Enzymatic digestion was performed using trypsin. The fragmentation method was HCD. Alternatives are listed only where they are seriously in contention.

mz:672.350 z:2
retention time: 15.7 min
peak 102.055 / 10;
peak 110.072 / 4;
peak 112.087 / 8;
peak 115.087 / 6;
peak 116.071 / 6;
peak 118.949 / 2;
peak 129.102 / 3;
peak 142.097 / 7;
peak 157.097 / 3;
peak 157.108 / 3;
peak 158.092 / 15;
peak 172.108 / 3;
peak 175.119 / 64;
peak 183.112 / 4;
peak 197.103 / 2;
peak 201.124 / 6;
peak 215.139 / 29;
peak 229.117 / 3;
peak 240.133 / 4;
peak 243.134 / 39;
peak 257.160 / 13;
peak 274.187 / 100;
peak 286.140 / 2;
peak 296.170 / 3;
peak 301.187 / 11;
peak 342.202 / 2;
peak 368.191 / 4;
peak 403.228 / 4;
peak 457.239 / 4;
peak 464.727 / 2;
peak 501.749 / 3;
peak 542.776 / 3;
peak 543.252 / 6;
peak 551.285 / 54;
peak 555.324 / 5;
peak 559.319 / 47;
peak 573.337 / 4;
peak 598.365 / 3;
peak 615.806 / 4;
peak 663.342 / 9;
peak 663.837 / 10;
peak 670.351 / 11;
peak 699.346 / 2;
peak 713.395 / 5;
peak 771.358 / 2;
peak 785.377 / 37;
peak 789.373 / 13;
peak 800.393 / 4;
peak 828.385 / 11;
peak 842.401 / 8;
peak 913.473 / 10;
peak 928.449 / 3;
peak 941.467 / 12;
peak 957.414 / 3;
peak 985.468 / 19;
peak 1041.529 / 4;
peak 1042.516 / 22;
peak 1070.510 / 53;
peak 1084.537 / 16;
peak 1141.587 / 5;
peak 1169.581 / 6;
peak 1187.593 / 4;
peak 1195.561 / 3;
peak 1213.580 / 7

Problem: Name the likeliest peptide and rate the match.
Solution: IEVGRDDGVEVR (99%)

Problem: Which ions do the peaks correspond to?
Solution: y2 at 274.187, y1 at 175.119, y10++ at 551.285, b10 at 1070.510, y5 at 559.319, b2 at 243.134, b7 at 785.377, a2 at 215.139, a10 at 1042.516, y9-NH3 at 985.468, y10-NH3 at 1084.537, y1-NH3 at 158.092, y2-NH3 at 257.160, y7 at 789.373, b9 at 941.467, b6 at 670.351, a9 at 913.473, prec-NH3++ at 663.837, imm E at 102.055, prec-H2O++ at 663.342, b8 at 842.401, imm R-NH3 at 112.087, y11-NH3 at 1213.580, EV-CO internal at 201.124, b11 at 1169.581, b5 at 555.324, a11 at 1141.587, y3 at 403.228, y11++ at 615.806, y9++ at 501.749, y1-H2O at 157.108, y8-NH3 at 928.449, VG-CO internal at 129.102, y10-NH3++ at 542.776, VG internal at 157.097, EV internal at 229.117, EVG internal at 286.140, b3 at 342.202, y8-NH3++ at 464.727, y7-H2O at 771.358